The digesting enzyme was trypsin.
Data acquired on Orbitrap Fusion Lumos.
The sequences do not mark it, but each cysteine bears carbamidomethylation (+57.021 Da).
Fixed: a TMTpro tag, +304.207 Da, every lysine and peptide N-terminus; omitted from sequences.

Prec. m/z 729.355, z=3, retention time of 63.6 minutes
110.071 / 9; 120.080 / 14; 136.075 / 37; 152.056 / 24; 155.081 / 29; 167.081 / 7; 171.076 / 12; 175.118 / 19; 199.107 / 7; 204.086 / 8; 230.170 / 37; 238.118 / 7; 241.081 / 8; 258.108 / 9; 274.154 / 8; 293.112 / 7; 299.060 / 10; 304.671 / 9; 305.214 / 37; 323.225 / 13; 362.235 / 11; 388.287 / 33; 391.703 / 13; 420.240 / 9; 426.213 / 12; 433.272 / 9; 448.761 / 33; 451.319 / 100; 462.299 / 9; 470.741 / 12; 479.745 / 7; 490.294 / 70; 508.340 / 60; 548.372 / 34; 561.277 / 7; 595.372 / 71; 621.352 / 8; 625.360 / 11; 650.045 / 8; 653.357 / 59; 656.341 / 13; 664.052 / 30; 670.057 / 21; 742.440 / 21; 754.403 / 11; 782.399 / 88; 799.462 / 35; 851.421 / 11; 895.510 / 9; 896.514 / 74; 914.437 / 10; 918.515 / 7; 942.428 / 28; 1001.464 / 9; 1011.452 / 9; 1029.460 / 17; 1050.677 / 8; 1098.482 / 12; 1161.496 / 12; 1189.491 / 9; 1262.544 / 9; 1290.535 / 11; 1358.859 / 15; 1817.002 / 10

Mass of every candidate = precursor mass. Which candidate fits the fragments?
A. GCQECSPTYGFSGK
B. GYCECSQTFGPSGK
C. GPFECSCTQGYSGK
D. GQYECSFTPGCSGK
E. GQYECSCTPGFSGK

The answer is E.

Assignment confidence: 99%
Peaks accounted for:
120.080  imm F
136.075  imm Y
155.081  int(PG)
199.107  int(TP)
293.112  int(YE)
305.214  intact tag
362.235  b1
448.761  y6++
451.319  y1
462.299  a2
490.294  b2
508.340  y2
595.372  y3
625.360  a3
653.357  b3
742.440  y4
754.403  a4
782.399  b4
799.462  y5
896.514  y6
914.437  a5
942.428  b5
1001.464  a6
1011.452  b6-H2O
1029.460  b6
1161.496  a7
1189.491  b7
1262.544  a8
1290.535  b8